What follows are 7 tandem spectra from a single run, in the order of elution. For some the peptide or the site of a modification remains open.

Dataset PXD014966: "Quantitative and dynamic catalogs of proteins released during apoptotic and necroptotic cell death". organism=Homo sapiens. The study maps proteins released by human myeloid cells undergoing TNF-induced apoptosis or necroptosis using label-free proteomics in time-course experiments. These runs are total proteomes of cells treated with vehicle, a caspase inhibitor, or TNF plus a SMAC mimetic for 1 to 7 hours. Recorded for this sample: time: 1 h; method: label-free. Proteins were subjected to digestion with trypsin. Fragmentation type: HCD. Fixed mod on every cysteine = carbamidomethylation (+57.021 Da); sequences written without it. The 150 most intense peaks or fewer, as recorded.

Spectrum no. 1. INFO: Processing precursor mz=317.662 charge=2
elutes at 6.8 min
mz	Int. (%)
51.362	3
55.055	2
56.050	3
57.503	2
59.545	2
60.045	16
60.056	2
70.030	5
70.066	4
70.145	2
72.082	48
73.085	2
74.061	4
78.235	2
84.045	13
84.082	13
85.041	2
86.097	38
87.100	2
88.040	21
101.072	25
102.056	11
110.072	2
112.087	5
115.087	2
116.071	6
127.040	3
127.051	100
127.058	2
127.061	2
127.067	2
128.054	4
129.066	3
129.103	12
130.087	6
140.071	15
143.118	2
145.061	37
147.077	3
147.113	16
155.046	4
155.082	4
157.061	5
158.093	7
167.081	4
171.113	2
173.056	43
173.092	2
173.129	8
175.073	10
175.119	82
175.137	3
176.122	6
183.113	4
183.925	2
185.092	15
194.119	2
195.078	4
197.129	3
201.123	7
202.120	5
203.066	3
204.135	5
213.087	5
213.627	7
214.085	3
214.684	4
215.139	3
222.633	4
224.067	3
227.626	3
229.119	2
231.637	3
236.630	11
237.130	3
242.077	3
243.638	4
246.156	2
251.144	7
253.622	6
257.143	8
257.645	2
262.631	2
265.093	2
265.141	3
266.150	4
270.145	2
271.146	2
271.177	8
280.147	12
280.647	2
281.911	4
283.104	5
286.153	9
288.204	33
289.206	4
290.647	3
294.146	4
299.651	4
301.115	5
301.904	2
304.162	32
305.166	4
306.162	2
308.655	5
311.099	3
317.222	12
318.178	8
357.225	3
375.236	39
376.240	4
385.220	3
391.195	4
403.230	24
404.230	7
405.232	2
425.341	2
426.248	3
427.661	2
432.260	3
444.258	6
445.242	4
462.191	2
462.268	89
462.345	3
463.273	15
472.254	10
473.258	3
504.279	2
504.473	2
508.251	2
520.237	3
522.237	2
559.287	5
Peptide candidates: no confident match

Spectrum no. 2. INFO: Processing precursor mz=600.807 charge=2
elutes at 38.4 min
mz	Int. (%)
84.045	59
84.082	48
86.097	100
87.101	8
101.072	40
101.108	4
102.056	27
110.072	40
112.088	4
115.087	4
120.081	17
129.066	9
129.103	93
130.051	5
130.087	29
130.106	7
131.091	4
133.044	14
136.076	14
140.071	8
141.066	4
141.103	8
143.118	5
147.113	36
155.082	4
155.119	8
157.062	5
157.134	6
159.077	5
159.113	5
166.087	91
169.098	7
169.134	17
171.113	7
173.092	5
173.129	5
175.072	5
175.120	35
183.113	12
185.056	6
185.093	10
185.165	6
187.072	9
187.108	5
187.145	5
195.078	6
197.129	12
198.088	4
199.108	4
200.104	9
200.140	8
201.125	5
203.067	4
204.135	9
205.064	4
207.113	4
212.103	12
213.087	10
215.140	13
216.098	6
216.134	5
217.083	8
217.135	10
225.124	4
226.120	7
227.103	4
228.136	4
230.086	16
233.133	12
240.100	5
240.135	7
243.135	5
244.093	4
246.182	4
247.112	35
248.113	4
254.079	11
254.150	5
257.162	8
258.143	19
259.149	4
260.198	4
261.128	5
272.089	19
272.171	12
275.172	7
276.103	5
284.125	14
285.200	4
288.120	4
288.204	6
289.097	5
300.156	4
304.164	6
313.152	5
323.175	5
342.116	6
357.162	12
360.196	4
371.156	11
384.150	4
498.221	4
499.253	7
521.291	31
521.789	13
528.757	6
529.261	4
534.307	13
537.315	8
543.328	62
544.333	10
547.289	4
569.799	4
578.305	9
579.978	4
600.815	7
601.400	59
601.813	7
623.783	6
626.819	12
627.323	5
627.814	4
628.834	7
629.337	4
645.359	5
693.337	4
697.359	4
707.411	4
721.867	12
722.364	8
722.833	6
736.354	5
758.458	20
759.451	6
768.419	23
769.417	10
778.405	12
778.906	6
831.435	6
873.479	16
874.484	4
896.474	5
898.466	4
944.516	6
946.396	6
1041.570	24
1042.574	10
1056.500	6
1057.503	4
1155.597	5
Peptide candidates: no confident match
Part of the spectrum fits: VM[Oxidation]LGETNPADSKPGTIR [z=3] - y1 175.12, b2 247.11, y2 288.20, b3 360.20, y5 543.33, y8 873.48, y9 944.52, y10 1041.57

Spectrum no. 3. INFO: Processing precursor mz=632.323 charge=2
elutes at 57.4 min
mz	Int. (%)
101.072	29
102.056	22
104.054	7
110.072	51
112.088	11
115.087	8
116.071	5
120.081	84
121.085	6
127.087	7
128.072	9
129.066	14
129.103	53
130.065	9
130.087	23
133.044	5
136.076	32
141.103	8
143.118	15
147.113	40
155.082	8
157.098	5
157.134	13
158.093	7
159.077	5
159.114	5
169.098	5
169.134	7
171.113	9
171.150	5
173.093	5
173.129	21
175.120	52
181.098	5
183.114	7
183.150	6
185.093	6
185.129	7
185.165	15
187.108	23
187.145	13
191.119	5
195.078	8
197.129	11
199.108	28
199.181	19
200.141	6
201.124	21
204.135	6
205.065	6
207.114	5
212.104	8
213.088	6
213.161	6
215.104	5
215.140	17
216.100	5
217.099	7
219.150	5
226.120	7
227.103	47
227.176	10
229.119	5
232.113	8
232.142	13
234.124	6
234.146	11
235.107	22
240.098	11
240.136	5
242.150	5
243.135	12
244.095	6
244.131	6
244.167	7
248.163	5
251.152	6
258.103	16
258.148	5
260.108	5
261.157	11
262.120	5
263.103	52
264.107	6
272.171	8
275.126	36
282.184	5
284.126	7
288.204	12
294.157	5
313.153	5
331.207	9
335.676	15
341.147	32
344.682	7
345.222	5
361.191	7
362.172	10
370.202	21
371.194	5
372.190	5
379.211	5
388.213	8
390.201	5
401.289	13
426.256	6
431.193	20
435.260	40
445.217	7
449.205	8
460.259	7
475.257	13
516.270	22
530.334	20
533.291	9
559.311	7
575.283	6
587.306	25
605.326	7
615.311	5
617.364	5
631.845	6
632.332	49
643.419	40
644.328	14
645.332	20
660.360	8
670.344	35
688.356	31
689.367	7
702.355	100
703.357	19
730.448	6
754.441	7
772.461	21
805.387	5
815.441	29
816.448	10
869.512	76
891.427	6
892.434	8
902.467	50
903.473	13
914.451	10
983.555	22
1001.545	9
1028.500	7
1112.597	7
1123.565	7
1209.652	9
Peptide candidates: none found
Part of the spectrum fits: HHLGAATPENPEIELLR [z=3] - y1 175.12, b2 275.13, y2 288.20, y3 401.29, b5 516.27, y4 530.33, b6 587.31, b7 688.36, y6 772.46, y7 869.51, b9 914.45, y8 983.56, y9 1112.60, y10 1209.65

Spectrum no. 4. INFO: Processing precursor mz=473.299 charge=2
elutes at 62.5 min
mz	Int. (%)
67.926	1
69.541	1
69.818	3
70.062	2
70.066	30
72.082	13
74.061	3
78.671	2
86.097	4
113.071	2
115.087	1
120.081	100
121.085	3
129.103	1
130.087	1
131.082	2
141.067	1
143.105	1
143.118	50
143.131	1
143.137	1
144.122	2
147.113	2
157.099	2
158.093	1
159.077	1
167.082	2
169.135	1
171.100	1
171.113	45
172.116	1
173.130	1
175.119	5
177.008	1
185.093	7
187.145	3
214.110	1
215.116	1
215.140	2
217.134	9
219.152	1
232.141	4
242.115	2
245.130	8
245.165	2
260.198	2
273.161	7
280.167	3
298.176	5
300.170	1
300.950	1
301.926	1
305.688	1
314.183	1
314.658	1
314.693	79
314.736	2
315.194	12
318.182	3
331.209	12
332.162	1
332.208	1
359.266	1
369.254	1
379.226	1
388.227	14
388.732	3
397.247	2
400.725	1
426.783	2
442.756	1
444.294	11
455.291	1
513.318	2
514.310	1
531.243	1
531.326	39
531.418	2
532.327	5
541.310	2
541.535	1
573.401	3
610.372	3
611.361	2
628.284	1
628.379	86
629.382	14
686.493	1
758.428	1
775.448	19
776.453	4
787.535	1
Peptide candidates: no reliable match

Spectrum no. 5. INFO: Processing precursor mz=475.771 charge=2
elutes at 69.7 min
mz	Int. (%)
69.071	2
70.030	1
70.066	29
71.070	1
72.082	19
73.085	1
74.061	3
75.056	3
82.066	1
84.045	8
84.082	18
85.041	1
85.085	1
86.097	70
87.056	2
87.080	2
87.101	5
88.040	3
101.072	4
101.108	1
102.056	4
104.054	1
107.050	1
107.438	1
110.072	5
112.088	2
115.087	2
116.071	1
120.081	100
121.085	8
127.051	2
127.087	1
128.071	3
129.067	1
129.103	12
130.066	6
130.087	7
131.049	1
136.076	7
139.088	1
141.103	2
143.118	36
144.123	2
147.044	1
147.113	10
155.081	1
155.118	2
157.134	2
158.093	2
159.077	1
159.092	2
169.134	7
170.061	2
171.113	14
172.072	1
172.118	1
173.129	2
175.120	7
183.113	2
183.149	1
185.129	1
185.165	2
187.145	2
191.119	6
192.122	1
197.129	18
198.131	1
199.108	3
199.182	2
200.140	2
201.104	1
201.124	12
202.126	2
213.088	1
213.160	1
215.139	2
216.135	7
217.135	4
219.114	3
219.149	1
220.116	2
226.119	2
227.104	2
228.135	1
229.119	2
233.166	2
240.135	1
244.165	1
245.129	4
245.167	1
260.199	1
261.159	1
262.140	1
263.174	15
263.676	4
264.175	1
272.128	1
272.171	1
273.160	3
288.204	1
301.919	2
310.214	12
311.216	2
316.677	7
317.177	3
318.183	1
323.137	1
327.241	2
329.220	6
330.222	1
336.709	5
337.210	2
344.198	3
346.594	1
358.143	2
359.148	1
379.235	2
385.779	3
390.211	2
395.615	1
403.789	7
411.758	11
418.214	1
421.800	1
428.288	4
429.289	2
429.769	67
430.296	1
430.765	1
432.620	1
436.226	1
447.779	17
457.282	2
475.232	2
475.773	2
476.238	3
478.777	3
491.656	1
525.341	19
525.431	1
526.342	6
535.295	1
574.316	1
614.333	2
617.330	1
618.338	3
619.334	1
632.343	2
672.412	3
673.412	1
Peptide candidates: unassigned

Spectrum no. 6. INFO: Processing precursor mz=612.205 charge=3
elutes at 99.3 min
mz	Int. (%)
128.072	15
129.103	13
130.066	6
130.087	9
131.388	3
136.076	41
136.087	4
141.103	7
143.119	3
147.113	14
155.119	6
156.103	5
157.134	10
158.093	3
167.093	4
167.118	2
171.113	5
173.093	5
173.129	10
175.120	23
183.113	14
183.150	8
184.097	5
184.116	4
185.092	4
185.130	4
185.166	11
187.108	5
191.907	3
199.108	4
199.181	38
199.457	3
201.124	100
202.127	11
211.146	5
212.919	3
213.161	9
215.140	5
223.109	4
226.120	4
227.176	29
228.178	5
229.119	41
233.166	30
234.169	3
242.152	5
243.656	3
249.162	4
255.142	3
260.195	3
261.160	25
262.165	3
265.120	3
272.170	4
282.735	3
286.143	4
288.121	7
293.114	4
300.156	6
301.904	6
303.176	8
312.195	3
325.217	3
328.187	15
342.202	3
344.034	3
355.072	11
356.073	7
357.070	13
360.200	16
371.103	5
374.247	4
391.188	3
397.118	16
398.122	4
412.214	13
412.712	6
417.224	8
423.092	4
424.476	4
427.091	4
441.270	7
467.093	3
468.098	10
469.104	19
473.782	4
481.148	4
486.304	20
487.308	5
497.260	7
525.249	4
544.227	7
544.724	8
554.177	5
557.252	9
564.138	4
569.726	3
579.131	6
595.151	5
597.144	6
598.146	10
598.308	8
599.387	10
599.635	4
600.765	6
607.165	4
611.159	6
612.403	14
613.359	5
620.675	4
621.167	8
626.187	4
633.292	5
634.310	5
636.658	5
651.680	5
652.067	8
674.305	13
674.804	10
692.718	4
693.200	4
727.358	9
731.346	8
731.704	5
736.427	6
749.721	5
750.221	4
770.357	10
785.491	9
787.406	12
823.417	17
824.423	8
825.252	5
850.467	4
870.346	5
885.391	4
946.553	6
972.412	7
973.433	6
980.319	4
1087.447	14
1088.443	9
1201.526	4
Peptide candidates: none found

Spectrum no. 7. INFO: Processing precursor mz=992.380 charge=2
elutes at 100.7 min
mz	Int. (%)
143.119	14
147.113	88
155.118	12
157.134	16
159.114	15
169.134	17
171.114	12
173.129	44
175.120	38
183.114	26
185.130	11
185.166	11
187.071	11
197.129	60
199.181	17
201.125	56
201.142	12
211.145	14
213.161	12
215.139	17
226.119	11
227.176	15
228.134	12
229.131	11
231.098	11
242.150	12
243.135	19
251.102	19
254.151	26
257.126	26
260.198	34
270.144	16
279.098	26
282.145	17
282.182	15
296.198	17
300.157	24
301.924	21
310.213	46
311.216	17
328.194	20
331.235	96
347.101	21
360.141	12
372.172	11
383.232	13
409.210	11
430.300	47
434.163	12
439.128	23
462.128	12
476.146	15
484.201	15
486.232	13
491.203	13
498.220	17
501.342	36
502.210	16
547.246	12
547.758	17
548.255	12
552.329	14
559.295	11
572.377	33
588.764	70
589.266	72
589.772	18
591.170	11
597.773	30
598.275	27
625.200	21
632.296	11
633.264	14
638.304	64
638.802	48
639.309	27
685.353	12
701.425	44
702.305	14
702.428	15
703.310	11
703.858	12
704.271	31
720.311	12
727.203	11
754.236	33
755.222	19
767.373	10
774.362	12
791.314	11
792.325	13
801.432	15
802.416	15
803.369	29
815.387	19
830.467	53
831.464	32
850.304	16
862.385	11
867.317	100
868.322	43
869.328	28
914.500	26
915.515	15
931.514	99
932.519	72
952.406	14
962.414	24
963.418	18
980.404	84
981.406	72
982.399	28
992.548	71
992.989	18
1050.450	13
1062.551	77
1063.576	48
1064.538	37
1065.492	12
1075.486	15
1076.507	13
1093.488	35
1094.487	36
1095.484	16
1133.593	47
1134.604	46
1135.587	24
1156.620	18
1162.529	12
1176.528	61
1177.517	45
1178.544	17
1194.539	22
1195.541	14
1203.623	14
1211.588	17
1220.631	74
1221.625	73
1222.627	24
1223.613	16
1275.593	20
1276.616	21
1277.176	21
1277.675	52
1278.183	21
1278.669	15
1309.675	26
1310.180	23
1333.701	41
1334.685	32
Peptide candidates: none found